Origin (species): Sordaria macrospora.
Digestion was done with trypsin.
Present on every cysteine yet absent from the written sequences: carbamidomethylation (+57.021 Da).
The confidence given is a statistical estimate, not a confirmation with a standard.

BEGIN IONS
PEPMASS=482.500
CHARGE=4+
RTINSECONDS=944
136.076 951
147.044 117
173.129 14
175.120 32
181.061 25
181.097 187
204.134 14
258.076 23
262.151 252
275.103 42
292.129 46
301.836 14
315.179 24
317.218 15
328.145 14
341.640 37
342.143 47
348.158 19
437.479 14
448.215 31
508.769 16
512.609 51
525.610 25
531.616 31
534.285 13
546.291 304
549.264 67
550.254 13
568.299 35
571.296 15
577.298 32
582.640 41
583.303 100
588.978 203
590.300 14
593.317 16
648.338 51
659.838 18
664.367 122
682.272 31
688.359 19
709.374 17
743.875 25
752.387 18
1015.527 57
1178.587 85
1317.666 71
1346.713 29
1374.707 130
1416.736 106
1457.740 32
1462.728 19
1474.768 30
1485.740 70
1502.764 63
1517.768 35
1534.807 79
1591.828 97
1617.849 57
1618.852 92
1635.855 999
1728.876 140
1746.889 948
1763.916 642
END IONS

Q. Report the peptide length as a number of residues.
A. 16 residues in total.

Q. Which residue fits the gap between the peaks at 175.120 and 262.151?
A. The residue matching the gap of 87.031 is serine (S), residue mass 87.032.

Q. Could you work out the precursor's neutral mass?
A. 1925.971 Da, found by subtracting 1.00728 from the m/z and multiplying the difference by 4.

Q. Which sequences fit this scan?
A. YQTTVRYPNRVTGESR (confident, 99%)

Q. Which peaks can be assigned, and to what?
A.
175.120	y1
262.151	y2
448.215	y4
549.264	y5
648.338	y6
1015.527	y9
1178.587	y10
1534.807	y13
1635.855	y14
1763.916	y15
292.129	b2
1317.666	y11-NH3
1416.736	y12-NH3
1617.849	y14-H2O
1746.889	y15-NH3
275.103	b2-NH3
136.076	imm. Y
1618.852	y14-H2O M+1

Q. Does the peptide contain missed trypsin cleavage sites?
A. The peptide has 2, after R6 and R10.

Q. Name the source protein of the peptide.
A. tyrosinase (SMACR_01459, A0A8S8ZTB1), residues 283 to 298.

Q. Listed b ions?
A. b2.